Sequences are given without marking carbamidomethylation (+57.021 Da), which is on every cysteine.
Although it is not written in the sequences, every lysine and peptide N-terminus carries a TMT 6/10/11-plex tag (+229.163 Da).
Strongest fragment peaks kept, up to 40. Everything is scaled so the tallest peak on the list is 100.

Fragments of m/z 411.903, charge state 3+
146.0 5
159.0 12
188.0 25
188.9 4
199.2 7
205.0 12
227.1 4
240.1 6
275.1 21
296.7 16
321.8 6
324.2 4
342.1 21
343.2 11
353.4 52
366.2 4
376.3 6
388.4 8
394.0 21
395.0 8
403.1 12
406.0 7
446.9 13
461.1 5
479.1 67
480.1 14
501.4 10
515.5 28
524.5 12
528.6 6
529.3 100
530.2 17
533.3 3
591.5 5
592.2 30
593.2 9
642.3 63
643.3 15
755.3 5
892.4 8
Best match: LADIIHHW (secure)
Chemical formula: C56[13C]4H89N14[15N]O13; Explained intensity: 74%; Cleavages seen: 5 of 7; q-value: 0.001; Protein match: Afadin (AFDN, P55196); Position in protein: 13-20; Protein's organism: Homo sapiens; Observed mass: 1232.687 Da
Identified fragments: 159.0 [immonium W], 205.0 [y(1)], 240.1 [y(3)++], 296.7 [y(4)++], 321.8 [b(4)++], 342.1 [y(2)], 353.4 [y(5)++], 406.0 [prec-H2O+++], 446.9 [b(6)++], 461.1 [y(3)-H2O], 479.1 [y(3)], 480.1 [y(3) iso1], 515.5 [b(7)++], 529.3 [b(3)], 530.2 [b(3) iso1], 592.2 [y(4)], 593.2 [y(4) iso1], 642.3 [b(4)], 643.3 [b(4) iso1], 755.3 [b(5)], 892.4 [b(6)]

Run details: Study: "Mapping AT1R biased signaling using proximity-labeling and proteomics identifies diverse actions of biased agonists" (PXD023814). The analysed material came from Homo sapiens. Recorded for this sample: material: cells (streptavidin-enriched proximity-labeled proteins); genotype: doxycycline-inducible AT1R-APEX overexpression; extract: biotin-streptavidin enrichment; method: TMT multiplexed labeling, Orbitrap. Proteins were subjected to digestion with trypsin. Fragmentation: CID. Fragment masses are of low resolution, good to about 0.5 m/z.